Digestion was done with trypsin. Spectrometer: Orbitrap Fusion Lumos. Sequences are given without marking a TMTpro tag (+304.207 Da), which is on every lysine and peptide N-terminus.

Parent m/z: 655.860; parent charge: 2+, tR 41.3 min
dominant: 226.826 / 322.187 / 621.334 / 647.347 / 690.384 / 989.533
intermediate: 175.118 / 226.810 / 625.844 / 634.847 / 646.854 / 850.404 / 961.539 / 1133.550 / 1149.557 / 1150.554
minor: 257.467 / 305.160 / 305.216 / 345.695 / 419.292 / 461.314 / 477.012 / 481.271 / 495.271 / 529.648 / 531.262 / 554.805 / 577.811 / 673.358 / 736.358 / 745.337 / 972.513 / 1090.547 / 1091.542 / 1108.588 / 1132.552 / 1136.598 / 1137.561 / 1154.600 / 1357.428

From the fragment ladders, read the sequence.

The precursor has m/z 655.860 and charge 2+, which gives a neutral mass of 1309.705 Da.

From the C-terminus, the y series, with water plus one proton (19.018) as its origin:
y1 175.118: +156.100 = R
y2 322.187: +147.069 = F
y? 621.334: +299.147 = a mass that would fit L/I + W
y? 736.358: +115.024 = D
y? 850.404: +114.046 = maybe N, or G + G
Gap between the last y ion and the whole peptide (MH+): 460.31 = R with the terminal +304.21

b series, N-terminal end first, starting from the mass of a proton (1.007):
b1 461.314: +460.307 = R with the terminal +304.21
b? 690.384: +229.070 = a mass that would fit D + N
b? 989.533: +299.149 = a mass that would fit L/I + W
b? 1136.598: +147.065 = F
From: last b ion; to: whole peptide (MH+ - H2O); difference: 156.10 = R

Combined: R[114.046]D[299.149]FR. These steps give only the mass of each gap.

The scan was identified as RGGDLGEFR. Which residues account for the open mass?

114.046 Da is GG, whose residues add up to 114.043.
299.149 Da is LGE, whose residues add up to 299.148.
Peptide mass: 1309.706 Da (calculated).

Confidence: 95%
Fragment ions: 175.12 is y1 | 305.16 is y2-NH3 | 305.22 is tag ion | 322.19 is y2 | 345.70 is b4(2+) | 461.31 is b1 | 495.27 is b7(2+) | 621.33 is y5 | 646.85 is precursor-H2O(2+) | 647.35 is precursor-NH3(2+) | 673.36 is b4-NH3 | 690.38 is b4 | 736.36 is y6 | 850.40 is y8 | 961.54 is a7 | 972.51 is b7-NH3 | 989.53 is b7 | 1136.60 is b8